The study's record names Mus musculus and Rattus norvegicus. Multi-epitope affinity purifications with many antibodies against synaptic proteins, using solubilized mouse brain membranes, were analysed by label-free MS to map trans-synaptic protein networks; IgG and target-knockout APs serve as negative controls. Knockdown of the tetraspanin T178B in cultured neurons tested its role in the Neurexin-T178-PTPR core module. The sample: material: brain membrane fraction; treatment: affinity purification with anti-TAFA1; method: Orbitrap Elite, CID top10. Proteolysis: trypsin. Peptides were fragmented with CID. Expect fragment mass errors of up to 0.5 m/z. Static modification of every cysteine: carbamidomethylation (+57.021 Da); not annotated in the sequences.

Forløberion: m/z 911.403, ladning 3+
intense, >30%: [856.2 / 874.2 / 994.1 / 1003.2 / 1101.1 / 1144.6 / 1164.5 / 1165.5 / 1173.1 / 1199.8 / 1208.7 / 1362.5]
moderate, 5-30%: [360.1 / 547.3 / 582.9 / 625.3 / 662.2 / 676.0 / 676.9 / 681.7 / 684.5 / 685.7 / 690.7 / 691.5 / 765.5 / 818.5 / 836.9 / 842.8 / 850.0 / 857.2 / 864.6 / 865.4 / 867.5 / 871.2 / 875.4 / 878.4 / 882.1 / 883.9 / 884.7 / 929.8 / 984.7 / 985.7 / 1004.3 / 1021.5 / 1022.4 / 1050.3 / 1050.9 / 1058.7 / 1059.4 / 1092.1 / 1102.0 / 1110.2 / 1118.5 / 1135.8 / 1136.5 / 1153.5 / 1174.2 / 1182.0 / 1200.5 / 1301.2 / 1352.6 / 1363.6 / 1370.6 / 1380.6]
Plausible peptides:
- MGQAGSTISNS(-h2o)HAQPFDFPDDSQNAK (prob. 40%)
- MGQAGSTIS(-h2o)NSHAQPFDFPDDSQNAK (prob. 20%)
- MGQAGST(-h2o)ISNSHAQPFDFPDDSQNAK (prob. 10%)
- MGQAGS(-h2o)TISNSHAQPFDFPDDSQNAK (prob. 5%)
Measured neutral mass: 2731.187 Da
What each peak is, taking the likeliest candidate: 1173.1 is y22++ | 1208.7 is y23++ | 856.2 is b17++ | 874.2 is y8 | 994.1 is y18++ | 1144.6 is y21++ | 1362.5 is y12-H2O | 1101.1 is y20++ | 1021.5 is y9 | 1380.6 is y12 | 1136.5 is y10 | 1352.6 is b14 | 1118.5 is y10-H2O | 875.4 is y8 M+1 | 1301.2 is y25++ | 1092.1 is y20-H2O++ | 662.2 is y6 | 850.0 is y15-H2O++ | 547.3 is y5 | 1153.5 is b12 | 1022.4 is y9 M+1 | 929.8 is b18++